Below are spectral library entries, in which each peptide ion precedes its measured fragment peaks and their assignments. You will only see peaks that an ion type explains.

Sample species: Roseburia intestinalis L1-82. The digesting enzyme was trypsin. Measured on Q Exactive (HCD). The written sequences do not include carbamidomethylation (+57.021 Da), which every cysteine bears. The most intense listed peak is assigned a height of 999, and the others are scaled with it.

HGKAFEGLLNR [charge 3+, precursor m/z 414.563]
peak 86.0969 999 L/I immonium / peak 120.0809 927 F immonium / peak 110.0715 771 H immonium / peak 402.2459 366 y3 / peak 572.3514 366 y5 / peak 102.0553 247 E immonium / peak 175.1188 240 y1 / peak 186.1236 183 internal GK
peak 289.1617 143 y2 / peak 195.0878 119 b2 / peak 515.3299 111 y4 / peak 376.2085 95 b4-18 / peak 701.3932 92 y6 / peak 271.1469 88 b5^2 / peak 272.1347 82 y2-17
Assignment confidence: very strong

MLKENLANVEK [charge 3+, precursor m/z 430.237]
peak 129.1023 999 y1-18 / peak 104.0532 549 M immonium / peak 147.1127 321 y1 / peak 217.1369 219 a2 / peak 258.1446 211 y2-18 / peak 560.3034 208 y5 / peak 130.0863 166 y1-17 / peak 489.2668 148 y4
peak 102.0553 122 E immonium / peak 276.1548 121 y2 / peak 522.7872 114 y9^2 / peak 916.4741 107 y8 / peak 616.3113 98 b5 / peak 375.2240 66 y3
Assignment confidence: very strong